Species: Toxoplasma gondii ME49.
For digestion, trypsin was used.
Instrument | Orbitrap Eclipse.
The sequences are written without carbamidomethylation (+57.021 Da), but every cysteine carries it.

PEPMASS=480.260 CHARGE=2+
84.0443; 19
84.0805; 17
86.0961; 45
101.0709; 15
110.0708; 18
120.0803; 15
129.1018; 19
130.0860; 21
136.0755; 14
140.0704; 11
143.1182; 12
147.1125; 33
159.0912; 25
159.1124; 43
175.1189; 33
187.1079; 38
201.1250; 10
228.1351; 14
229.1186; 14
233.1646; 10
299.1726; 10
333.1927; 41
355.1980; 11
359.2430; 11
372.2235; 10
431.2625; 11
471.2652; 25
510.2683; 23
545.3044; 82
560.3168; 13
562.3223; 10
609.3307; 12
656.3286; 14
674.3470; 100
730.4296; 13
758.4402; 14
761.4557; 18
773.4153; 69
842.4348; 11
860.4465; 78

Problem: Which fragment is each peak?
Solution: y1+ at 175.1189; y3+ at 359.2430; y5+ at 545.3044; y6+ at 674.3470; y7+ at 773.4153; y8+ at 860.4465; b2+ at 187.1079; y8-H2O+ at 842.4348; a2+ at 159.1124; internal-VE-CO at 201.1250; internal-VE at 229.1186; immonium E-H2O at 84.0443; immonium L/I at 86.0961

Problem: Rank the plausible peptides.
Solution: VSVEGELAR
Chance of being right: 99%
Other candidates: none found